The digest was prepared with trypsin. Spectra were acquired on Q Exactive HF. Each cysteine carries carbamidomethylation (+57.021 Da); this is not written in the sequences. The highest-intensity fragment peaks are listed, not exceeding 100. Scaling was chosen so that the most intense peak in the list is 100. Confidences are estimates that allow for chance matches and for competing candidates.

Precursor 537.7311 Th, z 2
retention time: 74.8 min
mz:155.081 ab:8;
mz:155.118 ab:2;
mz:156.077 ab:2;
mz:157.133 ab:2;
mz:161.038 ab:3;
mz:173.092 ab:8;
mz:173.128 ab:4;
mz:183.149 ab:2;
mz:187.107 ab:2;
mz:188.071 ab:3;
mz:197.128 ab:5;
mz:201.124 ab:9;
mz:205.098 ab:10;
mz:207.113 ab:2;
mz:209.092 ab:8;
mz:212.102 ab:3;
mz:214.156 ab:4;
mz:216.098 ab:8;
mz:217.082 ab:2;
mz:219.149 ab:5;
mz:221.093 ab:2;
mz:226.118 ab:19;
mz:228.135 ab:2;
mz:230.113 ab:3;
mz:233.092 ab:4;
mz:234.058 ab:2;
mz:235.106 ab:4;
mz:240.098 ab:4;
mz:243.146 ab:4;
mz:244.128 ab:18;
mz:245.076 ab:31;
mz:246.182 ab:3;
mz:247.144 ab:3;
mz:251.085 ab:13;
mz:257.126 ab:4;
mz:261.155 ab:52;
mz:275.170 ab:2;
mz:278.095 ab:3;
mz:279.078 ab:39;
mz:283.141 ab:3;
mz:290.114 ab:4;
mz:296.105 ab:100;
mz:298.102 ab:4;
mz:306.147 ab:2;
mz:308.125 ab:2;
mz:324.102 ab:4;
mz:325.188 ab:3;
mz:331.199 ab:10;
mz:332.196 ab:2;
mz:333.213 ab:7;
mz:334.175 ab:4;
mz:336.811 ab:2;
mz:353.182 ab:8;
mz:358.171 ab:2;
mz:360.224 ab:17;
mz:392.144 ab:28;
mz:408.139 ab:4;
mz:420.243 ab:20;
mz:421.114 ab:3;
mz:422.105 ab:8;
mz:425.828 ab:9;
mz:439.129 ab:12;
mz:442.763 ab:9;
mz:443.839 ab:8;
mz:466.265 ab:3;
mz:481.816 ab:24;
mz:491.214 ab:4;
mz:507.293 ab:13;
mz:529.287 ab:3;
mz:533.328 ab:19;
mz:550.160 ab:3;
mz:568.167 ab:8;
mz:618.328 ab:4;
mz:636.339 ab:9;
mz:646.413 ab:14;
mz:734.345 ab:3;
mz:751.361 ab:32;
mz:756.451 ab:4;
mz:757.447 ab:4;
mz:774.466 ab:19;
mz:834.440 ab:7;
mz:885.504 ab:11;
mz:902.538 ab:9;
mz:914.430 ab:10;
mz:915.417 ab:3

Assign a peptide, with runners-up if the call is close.
* CYDEFVNK [99%]

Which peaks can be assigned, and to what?
243.15 y2-H2O, 244.13 y2-NH3, 261.16 y2, 296.11 a2, 324.10 b2, 360.22 y3, 392.14 internal DEF, 408.14 internal YDE, 421.11 b3-H2O, 439.13 b3, 491.21 internal DEFV, 507.29 y4, 550.16 b4-H2O, 568.17 b4, 618.33 y5-H2O, 636.34 y5, 734.35 y6-NH3, 751.36 y6, 914.43 y7

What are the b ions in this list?
b2, b3 and b4.

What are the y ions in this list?
y2, y3, y4, y5, y6 and y7.